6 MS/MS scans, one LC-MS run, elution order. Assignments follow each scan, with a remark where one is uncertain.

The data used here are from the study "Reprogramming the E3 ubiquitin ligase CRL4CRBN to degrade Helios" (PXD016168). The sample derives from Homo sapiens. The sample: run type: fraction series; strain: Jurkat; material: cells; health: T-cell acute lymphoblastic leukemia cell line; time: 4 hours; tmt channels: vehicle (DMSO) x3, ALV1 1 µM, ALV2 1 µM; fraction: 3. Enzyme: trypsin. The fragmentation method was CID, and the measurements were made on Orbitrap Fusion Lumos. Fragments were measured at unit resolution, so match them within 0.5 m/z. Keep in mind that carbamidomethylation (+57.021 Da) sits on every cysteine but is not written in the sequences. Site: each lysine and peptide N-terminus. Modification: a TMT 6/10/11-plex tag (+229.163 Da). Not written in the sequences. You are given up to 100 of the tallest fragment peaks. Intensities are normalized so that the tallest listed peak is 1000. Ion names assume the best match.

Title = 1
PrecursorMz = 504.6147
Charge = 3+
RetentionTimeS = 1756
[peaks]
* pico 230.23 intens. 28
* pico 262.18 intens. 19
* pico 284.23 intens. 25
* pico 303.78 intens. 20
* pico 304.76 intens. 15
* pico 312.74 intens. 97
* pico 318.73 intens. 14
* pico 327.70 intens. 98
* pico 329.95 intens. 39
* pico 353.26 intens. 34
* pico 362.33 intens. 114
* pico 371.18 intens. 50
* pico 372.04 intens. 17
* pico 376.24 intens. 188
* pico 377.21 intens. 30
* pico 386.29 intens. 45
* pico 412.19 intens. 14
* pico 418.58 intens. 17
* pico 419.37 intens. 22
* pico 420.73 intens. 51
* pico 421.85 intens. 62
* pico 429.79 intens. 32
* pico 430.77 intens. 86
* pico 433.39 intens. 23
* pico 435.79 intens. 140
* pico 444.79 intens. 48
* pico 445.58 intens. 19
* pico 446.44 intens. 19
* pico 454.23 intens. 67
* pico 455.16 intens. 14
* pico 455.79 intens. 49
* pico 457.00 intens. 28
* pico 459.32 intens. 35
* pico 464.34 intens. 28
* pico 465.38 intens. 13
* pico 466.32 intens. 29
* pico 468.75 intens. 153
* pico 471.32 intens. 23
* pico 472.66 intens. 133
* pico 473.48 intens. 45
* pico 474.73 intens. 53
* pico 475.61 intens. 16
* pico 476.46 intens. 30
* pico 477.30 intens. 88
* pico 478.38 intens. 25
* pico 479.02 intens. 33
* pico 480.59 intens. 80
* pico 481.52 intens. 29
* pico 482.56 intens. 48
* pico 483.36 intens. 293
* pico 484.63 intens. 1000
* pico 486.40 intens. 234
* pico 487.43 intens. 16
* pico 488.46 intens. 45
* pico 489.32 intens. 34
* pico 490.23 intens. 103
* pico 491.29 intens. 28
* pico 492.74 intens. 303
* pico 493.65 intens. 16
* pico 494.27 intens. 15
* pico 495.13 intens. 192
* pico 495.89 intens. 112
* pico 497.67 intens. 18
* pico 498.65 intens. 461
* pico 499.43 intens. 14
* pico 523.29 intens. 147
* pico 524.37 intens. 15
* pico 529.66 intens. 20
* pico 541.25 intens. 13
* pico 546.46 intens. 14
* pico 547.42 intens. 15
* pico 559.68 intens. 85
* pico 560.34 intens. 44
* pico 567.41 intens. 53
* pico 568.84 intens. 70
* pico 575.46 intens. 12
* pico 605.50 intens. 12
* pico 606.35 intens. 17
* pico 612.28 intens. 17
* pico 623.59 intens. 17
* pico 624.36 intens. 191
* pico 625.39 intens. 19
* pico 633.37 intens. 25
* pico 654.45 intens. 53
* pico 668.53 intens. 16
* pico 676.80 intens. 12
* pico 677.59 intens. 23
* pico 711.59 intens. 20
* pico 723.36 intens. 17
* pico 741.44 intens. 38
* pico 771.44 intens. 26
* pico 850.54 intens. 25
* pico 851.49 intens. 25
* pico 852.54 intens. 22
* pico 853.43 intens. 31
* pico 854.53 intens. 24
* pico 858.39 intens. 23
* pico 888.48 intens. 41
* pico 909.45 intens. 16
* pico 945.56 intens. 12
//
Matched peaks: 376.24 [y1]; 523.29 [y2]; 624.36 [y3]; 312.74 [y3++]; 771.44 [y4]; 386.29 [y4++]; 858.39 [y5]; 429.79 [y5++]; 454.23 [b2]; 567.41 [b3]; 654.45 [b4]; 327.70 [b4++]; 741.44 [b5]; 888.48 [b6]; 444.79 [b6++]; 495.13 [b7++]; 568.84 [b8++]; 362.33 [b5-H2O++]; 435.79 [b6-H2O++]; 486.40 [b7-H2O++]; 559.68 [b8-H2O++]; 498.65 [p-H2O+++]; 377.21 [y1 M+1]; 455.16 [b2 M+1]; 524.37 [y2 M+1]; 625.39 [y3 M+1]
Rank 1: SHLSSFTM[+15.9949]K (0.99)

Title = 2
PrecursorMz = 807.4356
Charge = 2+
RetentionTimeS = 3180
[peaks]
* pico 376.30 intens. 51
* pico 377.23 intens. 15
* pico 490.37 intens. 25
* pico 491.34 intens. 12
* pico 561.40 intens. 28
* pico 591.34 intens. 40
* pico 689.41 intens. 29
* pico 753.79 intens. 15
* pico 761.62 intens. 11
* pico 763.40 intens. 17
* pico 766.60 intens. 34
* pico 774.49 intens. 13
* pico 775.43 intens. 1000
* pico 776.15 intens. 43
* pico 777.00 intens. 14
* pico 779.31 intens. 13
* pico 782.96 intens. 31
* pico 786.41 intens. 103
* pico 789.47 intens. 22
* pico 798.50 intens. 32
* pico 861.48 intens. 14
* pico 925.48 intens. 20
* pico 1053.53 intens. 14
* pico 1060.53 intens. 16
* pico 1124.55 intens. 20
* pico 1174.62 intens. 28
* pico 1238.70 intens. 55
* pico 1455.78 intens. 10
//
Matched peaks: 376.30 [y1]; 491.34 [y2]; 490.37 [b2]; 561.40 [b3]; 689.41 [b4]; 1238.70 [b9]; 798.50 [p-H2O++]
Rank 1: FLAQGTM[+15.9949]EDK (0.90)

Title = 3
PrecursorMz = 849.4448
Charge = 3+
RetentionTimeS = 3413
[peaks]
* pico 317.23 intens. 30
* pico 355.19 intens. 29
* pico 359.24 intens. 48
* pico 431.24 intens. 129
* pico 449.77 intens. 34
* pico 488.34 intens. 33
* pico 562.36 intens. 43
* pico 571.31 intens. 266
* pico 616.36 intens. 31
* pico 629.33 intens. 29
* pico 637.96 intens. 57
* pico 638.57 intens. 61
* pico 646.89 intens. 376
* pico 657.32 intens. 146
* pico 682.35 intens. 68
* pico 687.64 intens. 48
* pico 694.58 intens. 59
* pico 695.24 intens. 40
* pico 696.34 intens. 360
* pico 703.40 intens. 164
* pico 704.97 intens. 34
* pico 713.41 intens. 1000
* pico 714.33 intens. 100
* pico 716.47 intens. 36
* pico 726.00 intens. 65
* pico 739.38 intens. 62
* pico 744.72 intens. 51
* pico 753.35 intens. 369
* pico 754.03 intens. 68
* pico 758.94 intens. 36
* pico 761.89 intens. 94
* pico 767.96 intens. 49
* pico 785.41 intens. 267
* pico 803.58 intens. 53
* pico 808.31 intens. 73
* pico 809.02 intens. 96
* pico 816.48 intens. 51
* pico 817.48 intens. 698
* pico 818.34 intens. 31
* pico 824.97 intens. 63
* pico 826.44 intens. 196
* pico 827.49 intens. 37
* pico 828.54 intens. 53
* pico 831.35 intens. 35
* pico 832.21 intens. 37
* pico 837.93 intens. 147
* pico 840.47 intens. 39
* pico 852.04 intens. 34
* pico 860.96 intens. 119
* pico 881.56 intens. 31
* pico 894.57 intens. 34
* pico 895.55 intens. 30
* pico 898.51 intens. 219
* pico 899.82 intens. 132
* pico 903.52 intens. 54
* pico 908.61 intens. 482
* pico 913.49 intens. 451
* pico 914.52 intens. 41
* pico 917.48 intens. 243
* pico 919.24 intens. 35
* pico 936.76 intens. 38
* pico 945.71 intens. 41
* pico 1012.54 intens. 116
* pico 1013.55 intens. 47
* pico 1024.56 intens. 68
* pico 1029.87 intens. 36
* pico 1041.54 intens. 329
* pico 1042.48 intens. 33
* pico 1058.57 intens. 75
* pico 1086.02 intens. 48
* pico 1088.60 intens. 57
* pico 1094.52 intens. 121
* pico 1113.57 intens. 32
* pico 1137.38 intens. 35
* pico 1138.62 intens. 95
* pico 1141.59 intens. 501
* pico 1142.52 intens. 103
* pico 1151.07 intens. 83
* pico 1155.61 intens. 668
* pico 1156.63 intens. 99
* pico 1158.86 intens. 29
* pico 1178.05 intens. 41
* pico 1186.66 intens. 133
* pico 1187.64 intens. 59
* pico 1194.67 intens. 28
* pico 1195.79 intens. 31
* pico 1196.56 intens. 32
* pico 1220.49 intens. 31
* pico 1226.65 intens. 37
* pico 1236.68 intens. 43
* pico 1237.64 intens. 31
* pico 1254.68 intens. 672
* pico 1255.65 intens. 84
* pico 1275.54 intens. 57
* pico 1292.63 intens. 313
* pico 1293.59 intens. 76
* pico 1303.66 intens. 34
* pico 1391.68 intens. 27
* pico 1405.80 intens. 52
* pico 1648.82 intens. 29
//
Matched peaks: 359.24 [y3]; 488.34 [y4]; 616.36 [y5]; 713.41 [y6]; 826.44 [y7]; 913.49 [y8]; 1041.54 [y9]; 1155.61 [y10]; 1292.63 [y11]; 646.89 [y11++]; 1405.80 [y12]; 703.40 [y12++]; 767.96 [y13++]; 1648.82 [y14]; 824.97 [y14++]; 945.71 [y16++]; 1058.57 [y18++]; 317.23 [b1]; 431.24 [b2]; 657.32 [b4]; 785.41 [b5]; 898.51 [b6]; 1012.54 [b7]; 1141.59 [b8]; 571.31 [b8++]; 1254.68 [b9]; 1391.68 [b10]; 696.34 [b10++]; 753.35 [b11++]; 817.48 [b12++]; 860.96 [b13++]; 917.48 [b14++]; 1094.52 [b17++]; 1151.07 [b18++]; 1186.66 [b19++]; 1024.56 [y9-NH3]; 1138.62 [y10-NH3]; 1236.68 [b9-H2O]; 908.61 [b14-H2O++]; 629.33 [a4]; 1113.57 [a8]; 1226.65 [a9]; 714.33 [y6 M+1]; 827.49 [y7 M+1]; 914.52 [y8 M+1]; 1013.55 [b7 M+1]; 1042.48 [y9 M+1]; 1142.52 [b8 M+1]; 1156.63 [y10 M+1]; 1255.65 [b9 M+1]; 1293.59 [y11 M+1]
Rank 1: SNPEQINEIHNQSLPQEIAR (0.99)

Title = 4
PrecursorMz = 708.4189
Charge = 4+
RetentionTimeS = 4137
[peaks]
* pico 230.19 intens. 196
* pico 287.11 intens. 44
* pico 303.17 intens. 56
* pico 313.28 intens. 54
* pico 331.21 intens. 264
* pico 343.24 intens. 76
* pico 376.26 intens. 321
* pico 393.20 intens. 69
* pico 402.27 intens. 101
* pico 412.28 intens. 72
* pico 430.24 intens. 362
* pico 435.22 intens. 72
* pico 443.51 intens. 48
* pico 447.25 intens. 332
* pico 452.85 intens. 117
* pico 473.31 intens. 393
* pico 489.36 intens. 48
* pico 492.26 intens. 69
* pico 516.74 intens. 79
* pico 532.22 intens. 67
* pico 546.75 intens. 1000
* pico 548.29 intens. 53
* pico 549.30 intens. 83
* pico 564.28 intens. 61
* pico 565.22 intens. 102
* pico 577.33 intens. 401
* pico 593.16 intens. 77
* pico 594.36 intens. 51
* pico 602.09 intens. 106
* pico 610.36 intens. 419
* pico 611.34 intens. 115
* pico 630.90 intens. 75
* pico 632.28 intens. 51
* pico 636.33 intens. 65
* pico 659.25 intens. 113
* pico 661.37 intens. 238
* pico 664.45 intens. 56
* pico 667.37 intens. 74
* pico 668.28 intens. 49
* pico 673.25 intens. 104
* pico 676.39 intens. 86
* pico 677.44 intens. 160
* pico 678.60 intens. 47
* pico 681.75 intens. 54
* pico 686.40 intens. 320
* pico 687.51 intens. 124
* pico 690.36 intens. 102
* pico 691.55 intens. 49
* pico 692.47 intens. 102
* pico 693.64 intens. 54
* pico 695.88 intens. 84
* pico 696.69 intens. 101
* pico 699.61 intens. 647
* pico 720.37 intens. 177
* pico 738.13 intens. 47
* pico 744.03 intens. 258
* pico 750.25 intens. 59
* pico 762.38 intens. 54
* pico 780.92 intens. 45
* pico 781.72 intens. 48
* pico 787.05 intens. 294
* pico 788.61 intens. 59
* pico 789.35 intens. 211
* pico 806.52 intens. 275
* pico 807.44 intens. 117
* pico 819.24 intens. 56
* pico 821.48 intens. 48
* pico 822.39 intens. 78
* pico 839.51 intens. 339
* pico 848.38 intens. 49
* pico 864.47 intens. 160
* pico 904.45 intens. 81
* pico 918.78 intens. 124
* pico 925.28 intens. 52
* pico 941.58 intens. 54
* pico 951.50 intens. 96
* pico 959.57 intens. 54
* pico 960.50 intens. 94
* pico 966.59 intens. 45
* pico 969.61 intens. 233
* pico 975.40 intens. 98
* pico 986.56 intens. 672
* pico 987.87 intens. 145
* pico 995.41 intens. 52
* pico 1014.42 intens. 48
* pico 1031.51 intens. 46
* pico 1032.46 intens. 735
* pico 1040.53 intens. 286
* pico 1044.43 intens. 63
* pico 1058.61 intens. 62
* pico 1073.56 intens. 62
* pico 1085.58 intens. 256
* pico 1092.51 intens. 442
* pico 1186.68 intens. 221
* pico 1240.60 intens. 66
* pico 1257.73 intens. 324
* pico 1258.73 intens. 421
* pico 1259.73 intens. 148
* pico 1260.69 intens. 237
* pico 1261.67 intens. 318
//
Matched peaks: none made
Rank 1: unknown

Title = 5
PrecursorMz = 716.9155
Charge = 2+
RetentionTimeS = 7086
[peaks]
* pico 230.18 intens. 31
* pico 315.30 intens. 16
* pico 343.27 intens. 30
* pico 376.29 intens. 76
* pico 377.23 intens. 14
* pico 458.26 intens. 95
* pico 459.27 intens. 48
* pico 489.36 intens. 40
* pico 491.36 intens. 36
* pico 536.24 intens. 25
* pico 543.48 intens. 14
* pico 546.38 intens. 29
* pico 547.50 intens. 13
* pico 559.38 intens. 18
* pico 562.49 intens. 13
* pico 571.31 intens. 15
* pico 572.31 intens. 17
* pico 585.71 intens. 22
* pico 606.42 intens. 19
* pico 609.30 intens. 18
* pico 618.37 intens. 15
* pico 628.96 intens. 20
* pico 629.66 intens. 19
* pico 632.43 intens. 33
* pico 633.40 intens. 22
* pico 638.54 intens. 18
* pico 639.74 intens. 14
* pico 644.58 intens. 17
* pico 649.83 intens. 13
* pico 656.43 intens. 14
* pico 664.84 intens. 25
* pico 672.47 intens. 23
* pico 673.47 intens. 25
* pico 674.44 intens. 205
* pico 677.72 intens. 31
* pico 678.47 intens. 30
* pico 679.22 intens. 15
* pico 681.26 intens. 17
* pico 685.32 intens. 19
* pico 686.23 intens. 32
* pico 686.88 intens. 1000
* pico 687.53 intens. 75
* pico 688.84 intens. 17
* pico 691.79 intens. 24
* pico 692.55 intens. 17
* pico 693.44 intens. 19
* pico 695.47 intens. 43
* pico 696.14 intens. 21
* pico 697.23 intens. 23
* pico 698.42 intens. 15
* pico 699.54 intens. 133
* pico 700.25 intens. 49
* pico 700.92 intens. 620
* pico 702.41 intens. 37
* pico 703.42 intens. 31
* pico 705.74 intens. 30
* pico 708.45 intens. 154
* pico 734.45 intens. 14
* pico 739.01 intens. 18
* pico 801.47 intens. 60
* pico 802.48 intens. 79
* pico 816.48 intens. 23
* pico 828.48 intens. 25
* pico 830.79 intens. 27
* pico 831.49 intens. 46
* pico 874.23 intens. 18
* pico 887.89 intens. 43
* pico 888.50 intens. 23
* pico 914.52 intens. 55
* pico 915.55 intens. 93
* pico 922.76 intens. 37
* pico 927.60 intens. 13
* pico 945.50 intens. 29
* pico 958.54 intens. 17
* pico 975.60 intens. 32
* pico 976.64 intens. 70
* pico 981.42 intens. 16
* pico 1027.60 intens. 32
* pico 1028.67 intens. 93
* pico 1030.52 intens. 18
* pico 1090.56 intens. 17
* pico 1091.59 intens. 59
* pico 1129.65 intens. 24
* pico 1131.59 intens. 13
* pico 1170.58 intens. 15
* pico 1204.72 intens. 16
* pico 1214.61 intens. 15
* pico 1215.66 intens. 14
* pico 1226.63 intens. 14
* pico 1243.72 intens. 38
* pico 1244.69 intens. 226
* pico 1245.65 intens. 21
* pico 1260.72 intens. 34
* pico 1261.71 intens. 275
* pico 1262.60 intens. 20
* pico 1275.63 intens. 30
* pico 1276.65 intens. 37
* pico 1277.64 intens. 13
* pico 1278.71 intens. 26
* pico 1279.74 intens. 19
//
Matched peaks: 376.29 [y1]; 699.54 [y3]; 343.27 [b1]; 828.48 [y4-H2O]; 377.23 [y1 M+1]
Rank 1: LMIM[+15.9949]HWK (0.40); else LM[+15.9949]IMHWK (0.10)
Too few site-determining ions to place the modification firmly.

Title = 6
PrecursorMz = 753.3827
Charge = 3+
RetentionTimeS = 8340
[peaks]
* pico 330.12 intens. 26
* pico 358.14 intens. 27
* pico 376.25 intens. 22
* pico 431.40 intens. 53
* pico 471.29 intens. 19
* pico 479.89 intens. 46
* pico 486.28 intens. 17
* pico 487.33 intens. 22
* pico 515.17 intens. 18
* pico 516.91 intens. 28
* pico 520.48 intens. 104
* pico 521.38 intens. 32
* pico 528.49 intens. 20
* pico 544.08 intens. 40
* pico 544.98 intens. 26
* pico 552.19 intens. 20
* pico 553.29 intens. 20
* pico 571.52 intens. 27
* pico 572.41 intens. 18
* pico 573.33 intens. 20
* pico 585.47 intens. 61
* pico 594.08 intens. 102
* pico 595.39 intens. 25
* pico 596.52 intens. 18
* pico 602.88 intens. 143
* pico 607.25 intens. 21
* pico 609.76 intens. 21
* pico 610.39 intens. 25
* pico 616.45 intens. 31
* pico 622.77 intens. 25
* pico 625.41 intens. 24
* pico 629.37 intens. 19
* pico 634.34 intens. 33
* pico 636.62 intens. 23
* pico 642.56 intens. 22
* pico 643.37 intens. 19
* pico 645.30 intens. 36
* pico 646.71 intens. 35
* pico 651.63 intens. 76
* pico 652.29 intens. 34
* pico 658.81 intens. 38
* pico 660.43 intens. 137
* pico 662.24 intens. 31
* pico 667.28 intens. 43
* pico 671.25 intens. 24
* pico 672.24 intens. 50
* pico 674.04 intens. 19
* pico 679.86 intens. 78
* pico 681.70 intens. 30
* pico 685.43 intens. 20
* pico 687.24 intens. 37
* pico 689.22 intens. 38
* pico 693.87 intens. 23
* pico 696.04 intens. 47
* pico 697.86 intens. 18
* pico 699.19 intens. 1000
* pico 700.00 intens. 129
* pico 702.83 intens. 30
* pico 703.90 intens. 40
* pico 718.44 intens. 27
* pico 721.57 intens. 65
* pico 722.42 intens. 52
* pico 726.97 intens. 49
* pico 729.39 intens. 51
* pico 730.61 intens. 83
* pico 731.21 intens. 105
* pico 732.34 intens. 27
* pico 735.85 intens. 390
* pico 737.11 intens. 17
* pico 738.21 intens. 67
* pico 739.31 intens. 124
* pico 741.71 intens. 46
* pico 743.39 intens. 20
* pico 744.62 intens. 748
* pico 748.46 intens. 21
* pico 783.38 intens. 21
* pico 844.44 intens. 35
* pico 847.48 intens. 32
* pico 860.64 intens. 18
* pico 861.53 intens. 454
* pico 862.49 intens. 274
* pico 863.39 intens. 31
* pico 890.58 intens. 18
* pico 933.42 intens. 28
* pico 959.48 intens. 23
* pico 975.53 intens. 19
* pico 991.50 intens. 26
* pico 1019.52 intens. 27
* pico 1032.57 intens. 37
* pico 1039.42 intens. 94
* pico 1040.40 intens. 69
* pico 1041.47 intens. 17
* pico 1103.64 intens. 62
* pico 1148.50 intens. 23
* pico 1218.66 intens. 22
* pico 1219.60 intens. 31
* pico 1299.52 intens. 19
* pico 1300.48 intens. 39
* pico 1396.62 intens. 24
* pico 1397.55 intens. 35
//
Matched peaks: none made
Rank 1: not identified